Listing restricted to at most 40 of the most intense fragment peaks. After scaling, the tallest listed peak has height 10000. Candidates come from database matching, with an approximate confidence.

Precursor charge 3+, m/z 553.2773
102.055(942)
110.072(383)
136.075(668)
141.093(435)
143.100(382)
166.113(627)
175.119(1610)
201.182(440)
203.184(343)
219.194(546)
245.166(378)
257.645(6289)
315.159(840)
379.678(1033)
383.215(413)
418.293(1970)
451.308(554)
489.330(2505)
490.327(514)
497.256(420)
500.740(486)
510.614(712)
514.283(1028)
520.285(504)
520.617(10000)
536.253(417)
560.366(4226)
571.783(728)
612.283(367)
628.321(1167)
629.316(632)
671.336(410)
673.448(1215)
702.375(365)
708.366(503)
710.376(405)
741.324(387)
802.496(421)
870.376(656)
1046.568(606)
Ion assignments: E immonium at 102.06, y_2++ at 166.11, y_1+ at 175.12, y_5-H3PO4++ at 257.65, y_6-H3PO4++ at 315.16, y_7-H3PO4++ at 379.68, b_1+ at 418.29, b_2+ at 489.33, y_9-H3PO4++ at 500.74, y_5-H3PO4+ at 514.28, p-H3PO4+++ at 520.62, y_10-H3PO4++ at 536.25, b_3+ at 560.37, y_11-H3PO4++ at 571.78, y_6-H3PO4+ at 629.32, b_4+ at 673.45, b_5+ at 802.50, b_7+ at 1046.57
Top hit: [+304.2054]-LAAIEEDGGS[+79.9663]RR
Match confidence: firm
Next best: -
Modifications: an iTRAQ 8-plex tag on the N-terminus and phosphorylation on S10
Molecular formula: C58[13C]7H113N21[15N]O26P
Calculated mass: 1656.8139 Da
Mass error: -2.3 ppm
Matched intensity: 76%
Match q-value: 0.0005
Protein: Phospholipid-transporting ATPase (ATPase-P4, B7G6C5)

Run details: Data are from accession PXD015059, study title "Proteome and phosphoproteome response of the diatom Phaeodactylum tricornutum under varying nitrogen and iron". The sample derives from Phaeodactylum tricornutum. Sample details: material: cells. The proteins underwent trypsin digestion. Run on LTQ Orbitrap Velos.